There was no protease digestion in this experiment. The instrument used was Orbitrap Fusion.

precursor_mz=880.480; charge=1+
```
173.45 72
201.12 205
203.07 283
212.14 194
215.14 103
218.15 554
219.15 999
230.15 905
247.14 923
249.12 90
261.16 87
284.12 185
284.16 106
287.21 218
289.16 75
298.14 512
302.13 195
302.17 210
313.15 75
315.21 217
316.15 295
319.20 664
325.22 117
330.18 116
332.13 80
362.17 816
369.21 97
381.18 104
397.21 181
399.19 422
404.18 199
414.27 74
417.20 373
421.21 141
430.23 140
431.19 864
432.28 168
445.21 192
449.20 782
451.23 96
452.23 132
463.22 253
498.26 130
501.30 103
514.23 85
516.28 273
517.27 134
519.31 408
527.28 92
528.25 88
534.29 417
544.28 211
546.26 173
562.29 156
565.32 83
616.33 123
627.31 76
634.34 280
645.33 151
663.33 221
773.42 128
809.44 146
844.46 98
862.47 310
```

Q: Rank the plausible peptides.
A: FVDSLTKA (confidence 99%)

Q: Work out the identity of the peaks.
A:
201.12,int. SL
203.07,int. DS
212.14,int. TK-18
215.14,int. LT
218.15,y2
219.15,a2
230.15,int. TK
247.14,b2
284.12,int. VDS-18
284.16,int. SLT-18
298.14,int. DSL-18
302.13,int. VDS
302.17,int. SLT
316.15,int. DSL
319.20,y3
362.17,b3
414.27,y4-18
417.20,int. DSLT
421.21,a4
431.19,b4-18
432.28,y4
449.20,b4
501.30,y5-18
519.31,y5
534.29,a5
544.28,b5-18
562.29,b5
616.33,y6-18
634.34,y6
645.33,b6-18
663.33,b6
773.42,b7-18
862.47,precursor-18

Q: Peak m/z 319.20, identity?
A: The identity of the m/z 319.20 peak is y3: the last 3 residues (TKA), charge 1+.

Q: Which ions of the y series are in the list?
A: y2, y3, y4, y5 and y6.

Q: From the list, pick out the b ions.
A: b2, b3, b4, b5 and b6.